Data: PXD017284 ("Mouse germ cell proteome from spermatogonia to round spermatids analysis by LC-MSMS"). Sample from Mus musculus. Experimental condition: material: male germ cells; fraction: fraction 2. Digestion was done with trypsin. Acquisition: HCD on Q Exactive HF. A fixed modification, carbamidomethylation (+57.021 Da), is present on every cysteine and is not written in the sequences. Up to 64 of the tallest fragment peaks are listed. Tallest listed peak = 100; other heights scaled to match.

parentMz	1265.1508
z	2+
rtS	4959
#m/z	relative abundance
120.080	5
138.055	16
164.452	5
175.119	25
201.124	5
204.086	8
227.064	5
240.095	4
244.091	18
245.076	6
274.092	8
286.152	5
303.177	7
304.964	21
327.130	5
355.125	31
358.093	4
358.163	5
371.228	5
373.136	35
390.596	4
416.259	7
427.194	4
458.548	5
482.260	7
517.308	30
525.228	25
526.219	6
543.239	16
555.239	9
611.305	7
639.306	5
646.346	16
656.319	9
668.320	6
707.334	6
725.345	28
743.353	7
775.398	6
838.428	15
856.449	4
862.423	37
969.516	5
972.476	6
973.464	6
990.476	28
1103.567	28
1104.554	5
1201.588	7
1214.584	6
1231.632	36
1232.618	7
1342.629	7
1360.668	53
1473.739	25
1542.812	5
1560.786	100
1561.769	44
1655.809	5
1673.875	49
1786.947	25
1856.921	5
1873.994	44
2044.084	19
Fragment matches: 175.119 y1, 303.177 y2, 416.259 y3, 517.308 y4, 646.346 y5, 775.398 y6, 862.423 y7, 990.476 y8, 1103.567 y9, 1231.632 y10, 1360.668 y11, 1473.739 y12, 1560.786 y13, 1673.875 y14, 1786.947 y15, 1873.994 y16, 2044.084 y18, 245.076 b2, 373.136 b3, 543.239 b5, 656.319 b6, 743.353 b7, 856.449 b8, 969.516 b9, 286.152 y2-NH3, 972.476 y8-H2O, 973.464 y8-NH3, 1214.584 y10-NH3, 227.064 b2-H2O, 355.125 b3-H2O, 525.228 b5-H2O, 526.219 b5-NH3, 639.306 b6-NH3, 725.345 b7-H2O, 838.428 b8-H2O, 201.124 int(LS), 244.091 int(DQ), 371.228 int(LGLS)
Call: EDQLGLSLLSLEQLQSEETLQR
Conf.: very strong, 99%
Close rivals: nothing close
Modifications: none
Monoisotopic mass: 2528.2970 Da
Precursor error: -3.9 ppm
Explained intensity: 79%
Backbone bonds with an ion: 20 of 21
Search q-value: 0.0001
Protein: General transcription and DNA repair factor IIH helicase subunit XPD (Ercc2, O08811)
Measured neutral mass: 2528.287 Da
Order not shown by the fragments: E1-D2